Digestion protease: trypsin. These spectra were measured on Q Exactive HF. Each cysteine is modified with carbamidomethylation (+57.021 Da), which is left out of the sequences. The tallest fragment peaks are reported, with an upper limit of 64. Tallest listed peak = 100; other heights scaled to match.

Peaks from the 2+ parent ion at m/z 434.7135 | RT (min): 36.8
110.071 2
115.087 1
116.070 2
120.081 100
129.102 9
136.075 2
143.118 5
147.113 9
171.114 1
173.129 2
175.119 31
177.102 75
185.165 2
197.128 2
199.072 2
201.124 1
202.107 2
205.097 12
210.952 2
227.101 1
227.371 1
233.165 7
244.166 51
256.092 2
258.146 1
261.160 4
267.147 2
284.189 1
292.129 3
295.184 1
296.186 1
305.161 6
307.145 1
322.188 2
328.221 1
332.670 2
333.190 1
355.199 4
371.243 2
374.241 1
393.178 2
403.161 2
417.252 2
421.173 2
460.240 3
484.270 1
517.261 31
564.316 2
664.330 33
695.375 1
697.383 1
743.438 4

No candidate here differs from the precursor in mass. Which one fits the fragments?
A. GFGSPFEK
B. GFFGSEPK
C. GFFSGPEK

It is B, GFFGSEPK. Matched fragment ions of the b and y series: 4 for A, 7 for B and 5 for C.

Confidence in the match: high
Ion assignments:
ion	m/z
imm F	120.081
y1-H2O	129.102
y1	147.113
a2	177.102
b2	205.097
internal-EP	227.101
y2	244.166
internal-FGS	292.129
y6(2+)	332.670
y3-H2O	355.199
internal-FGSE	421.173
y4	460.240
y5	517.261
y6	664.330